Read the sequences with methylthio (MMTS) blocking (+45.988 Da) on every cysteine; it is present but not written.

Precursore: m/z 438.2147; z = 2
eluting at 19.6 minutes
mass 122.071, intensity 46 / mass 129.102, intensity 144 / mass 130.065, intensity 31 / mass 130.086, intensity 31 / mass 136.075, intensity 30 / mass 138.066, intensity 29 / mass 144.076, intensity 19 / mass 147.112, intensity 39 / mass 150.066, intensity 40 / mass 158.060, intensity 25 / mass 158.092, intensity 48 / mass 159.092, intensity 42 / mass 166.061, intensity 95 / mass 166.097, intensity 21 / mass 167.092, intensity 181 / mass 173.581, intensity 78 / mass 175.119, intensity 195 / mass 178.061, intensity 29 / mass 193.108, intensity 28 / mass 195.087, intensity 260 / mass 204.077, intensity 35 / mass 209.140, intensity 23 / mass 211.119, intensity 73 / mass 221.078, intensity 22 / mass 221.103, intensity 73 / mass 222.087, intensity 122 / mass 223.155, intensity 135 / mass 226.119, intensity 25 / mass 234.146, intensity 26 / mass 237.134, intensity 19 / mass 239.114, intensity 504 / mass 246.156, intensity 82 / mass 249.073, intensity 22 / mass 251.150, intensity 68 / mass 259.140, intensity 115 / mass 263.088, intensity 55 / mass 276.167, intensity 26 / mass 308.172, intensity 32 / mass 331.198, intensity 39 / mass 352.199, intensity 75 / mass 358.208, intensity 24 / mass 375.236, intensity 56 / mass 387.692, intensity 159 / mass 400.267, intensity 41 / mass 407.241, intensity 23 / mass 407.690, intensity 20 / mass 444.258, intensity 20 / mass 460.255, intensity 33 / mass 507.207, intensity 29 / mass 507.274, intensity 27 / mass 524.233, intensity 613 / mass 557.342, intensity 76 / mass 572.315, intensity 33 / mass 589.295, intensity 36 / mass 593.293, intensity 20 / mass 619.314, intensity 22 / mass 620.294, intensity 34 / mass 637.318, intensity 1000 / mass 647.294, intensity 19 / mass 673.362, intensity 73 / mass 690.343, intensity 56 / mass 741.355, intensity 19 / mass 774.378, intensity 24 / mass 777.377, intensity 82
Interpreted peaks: 158.092: y1-NH3, 175.119: y1, 211.119: a2, 221.078: int CV-CO, 221.103: b2-H2O, 223.155: int HI-CO, 239.114: b2, 249.073: int CV, 251.150: int HI, 259.140: y2-NH3, 263.088: int IC, 276.167: y2, 352.199: b3, 358.208: y3-NH3, 375.236: y3, 387.692: y6(2+), 507.207: y4-NH3, 524.233: y4, 620.294: y5-NH3, 637.318: y5, 774.378: y6
Match: THICVTR, probability 0.99
PTMs: only the fixed ones | Formula: C35H62N12O10S2 | Error: -0.5 ppm | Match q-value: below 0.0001 | From protein: Long-chain specific acyl-CoA dehydrogenase, mitochondrial (Acadl, P51174) | Residues: 339-345 | Measured neutral mass: 874.415 Da | Order taken from the database: none
Probably co-isolated: VSTEVDAR (2+), giving 246.156: y2, 460.255: y4, 589.295: y5, 690.343: y6, 777.377: y7

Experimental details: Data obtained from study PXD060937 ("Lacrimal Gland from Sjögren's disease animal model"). The material is from Mus musculus. Sample conditions: material: lacrimal gland; strain: BALB/c; health: healthy control; time: 38 weeks of age; extract: urea lysate, S-Trap tryptic digest. The peptides result from digestion with trypsin. Run on Orbitrap Fusion ETD, fragmented with HCD.